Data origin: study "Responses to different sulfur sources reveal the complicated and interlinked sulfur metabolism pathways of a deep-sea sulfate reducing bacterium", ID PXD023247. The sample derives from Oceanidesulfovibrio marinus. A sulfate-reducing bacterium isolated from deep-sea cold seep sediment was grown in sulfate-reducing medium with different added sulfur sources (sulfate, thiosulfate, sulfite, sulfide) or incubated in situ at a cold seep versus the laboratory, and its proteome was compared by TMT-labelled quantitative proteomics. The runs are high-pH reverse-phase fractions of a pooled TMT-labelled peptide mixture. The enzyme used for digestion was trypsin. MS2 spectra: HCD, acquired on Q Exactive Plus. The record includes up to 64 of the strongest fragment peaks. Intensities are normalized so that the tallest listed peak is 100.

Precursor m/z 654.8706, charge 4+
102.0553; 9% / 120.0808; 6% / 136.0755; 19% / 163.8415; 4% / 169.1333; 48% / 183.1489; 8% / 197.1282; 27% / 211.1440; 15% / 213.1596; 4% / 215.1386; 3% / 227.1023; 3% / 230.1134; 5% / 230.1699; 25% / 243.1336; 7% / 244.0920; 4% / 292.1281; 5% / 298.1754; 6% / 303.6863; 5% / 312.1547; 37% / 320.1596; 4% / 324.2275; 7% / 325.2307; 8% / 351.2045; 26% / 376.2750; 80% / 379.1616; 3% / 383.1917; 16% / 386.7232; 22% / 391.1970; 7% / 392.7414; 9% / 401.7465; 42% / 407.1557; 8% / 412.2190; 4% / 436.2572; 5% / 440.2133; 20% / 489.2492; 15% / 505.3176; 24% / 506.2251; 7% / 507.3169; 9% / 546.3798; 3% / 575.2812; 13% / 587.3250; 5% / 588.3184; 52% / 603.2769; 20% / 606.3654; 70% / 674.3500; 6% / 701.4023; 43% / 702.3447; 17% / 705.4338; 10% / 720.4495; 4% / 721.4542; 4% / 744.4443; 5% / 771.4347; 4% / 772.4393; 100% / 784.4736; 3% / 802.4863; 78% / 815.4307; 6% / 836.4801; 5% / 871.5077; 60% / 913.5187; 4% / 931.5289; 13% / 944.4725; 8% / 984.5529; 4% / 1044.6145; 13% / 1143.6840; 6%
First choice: (+229.16)-GSDVLAVPVDAGYVLEPVTEK(+229.16) (99%)
Mods: a TMT 6/10/11-plex tag on the N-terminus and a TMT 6/10/11-plex tag on K21
Monoisotopic mass: 2615.4464 Da
Precursor error: +2.6 ppm
Matched intensity: 81%
Backbone bonds with an ion: 13 of 20
Measured neutral mass: 2615.453 Da
Order not fixed by the main ion series: G1-D3, P8-Y13
Assignments:
102.0553: imm(E)
136.0755: imm(Y)
169.1333: VP-28 internal
197.1282: VP internal
213.1596: VL internal
215.1386: LE-28 internal
227.1023: EP internal
230.1699: whole tag
243.1336: LE internal
244.0920: DAG internal
292.1281: AGY internal
298.1754: PVT internal
303.6863: y3^2+
312.1547: PVD internal
320.1596: GYV internal
376.2750: y1
383.1917: PVDA internal
391.1970: AGYV internal
392.7414: y5-18^2+
401.7465: y5^2+
407.1557: DAGY internal
440.2133: PVDAG internal
489.2492: b3
505.3176: y2
588.3184: b4
603.2769: PVDAGY internal
606.3654: y3
701.4023: b5
705.4338: y4
744.4443: a6
772.4393: b6
784.4736: y5-18
802.4863: y5
871.5077: b7
913.5187: y6-18
931.5289: y6
1044.6145: y7
1143.6840: y8